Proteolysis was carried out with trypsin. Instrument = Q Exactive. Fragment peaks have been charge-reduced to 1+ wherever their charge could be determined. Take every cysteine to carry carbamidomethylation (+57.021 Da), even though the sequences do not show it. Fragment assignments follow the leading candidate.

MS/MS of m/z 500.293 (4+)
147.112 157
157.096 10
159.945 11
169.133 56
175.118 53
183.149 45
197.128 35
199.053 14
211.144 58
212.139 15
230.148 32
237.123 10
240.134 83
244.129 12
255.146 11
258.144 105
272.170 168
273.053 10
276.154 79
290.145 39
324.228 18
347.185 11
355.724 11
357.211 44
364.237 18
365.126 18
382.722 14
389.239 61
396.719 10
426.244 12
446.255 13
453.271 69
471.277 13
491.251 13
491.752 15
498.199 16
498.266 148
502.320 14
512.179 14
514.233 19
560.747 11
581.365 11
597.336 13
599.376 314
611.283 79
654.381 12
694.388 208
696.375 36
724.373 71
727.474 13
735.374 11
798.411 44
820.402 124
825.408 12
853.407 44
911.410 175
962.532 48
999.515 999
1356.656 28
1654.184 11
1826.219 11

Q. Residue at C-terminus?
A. Arginine (R).

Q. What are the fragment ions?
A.
- y1 +R, 175.118
- y2 +P, 272.170
- y4 +PE, 498.266
- y5 +V, 597.336
- y6 +P, 694.388
- b7(2+), 347.185
- b8(2+) +V, 396.719
- b9(2+) +V, 446.255
- b10 +A, 962.532
- y2-17, 255.146
- b2-17, 211.144
- int SGV, 244.129

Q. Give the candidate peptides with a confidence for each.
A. {"KVSPHSGVVALTKPVPEPR": "very strong, 99%"}